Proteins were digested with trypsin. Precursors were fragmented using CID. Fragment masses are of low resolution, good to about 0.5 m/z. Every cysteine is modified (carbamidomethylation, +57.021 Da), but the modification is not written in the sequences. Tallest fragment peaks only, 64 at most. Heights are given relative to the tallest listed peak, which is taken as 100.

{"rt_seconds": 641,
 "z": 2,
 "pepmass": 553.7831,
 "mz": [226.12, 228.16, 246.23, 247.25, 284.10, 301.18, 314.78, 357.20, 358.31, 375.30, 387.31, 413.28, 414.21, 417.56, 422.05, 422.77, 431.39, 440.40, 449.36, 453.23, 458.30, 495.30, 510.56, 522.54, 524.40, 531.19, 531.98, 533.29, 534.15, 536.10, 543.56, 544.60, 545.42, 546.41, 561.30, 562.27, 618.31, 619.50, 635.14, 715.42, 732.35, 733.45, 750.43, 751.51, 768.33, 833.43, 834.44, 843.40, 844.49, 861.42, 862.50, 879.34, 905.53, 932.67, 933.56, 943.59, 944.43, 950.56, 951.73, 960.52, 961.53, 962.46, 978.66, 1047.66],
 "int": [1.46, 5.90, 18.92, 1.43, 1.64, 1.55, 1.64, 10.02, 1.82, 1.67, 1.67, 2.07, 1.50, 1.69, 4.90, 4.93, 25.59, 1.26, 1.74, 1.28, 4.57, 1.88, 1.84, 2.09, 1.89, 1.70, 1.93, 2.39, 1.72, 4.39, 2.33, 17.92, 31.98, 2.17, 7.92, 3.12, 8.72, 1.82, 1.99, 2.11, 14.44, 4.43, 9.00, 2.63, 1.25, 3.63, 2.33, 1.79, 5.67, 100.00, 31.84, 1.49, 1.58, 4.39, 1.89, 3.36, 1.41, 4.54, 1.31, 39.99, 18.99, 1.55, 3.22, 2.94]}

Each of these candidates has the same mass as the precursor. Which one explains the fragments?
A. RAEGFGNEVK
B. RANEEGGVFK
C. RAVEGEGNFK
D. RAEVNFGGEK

RAEGFGNEVK, labeled A. b and y ions matched to peaks: 16 for A, 6 for B, 5 for C and 9 for D.

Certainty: very strong, 99%
Fragment annotation: 246.23: y2, 357.20: b3, 431.39: b8²⁺ or y8-H2O²⁺, 533.29: a5, 544.60: parent-H2O²⁺, 561.30: b5, 562.27: b5 13C, 618.31: b6, 619.50: b6 13C, 715.42: b7-NH3, 732.35: b7, 750.43: y7, 751.51: y7 13C, 833.43: a8, 844.49: b8-NH3, 861.42: b8, 862.50: b8 13C, 943.59: b9-NH3, 944.43: b9-NH3 13C, 950.56: y9, 951.73: y9 13C, 960.52: b9, 961.53: b9 13C